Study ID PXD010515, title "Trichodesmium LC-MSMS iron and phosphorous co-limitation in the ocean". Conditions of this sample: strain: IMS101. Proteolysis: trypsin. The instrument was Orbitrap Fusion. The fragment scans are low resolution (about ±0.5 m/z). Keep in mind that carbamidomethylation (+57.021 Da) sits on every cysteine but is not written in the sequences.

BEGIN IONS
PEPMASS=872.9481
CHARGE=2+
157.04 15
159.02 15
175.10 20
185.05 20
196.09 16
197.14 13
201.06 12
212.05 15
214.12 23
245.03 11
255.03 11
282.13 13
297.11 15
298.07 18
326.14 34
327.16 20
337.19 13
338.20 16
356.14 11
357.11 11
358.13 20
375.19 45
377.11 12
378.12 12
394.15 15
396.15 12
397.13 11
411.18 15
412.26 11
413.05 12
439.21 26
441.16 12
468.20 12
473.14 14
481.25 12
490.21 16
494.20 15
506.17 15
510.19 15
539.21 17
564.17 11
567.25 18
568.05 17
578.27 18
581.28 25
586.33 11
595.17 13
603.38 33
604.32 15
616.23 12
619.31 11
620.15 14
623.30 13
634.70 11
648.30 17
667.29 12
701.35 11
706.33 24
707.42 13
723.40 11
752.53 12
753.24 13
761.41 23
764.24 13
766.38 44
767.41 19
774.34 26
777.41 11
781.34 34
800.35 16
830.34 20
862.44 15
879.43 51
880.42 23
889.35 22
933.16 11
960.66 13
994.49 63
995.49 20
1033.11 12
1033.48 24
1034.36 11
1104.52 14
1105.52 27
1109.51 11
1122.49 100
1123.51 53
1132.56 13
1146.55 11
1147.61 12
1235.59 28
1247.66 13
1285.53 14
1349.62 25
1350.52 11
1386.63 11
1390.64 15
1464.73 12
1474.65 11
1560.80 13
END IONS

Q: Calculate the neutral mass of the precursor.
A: M = (m/z − 1.00728) × 2 = 1743.882 Da.

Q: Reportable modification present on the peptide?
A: No.

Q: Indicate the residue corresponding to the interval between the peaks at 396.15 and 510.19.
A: Measured gap 114.04 versus residue mass 114.04: a match to asparagine (N).

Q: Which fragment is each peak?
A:
- y1 +R, 175.10
- y3 +SL, 375.19
- y4 +D, 490.21
- y5 +L, 603.38
- y6 +Y, 766.38
- y7 +L, 879.43
- y8 +D, 994.49
- y9 +Q, 1122.49
- y10 +I, 1235.59
- y11 +N, 1349.62
- y13 +PN, 1560.80
- y13^2+, 781.34
- b2 +PS, 185.05
- b3 +P, 282.13
- b4 +N, 396.15
- b5 +N, 510.19
- b6 +I, 623.30
- y3-NH3, 358.13
- y5-NH3, 586.33
- y7-NH3, 862.44
- y9-H2O, 1104.52
- y9-NH3, 1105.52
- b4-H2O, 378.12
- a2 or y1-H2O, 157.04
- y5 iso1, 604.32
- y6 iso1, 767.41
- y7 iso1, 880.42
- y8 iso1, 995.49
- y9 iso1, 1123.51
- y11 iso1, 1350.52

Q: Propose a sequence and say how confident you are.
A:
1) PSPNNIQDLYLDSLR (prob. 99%)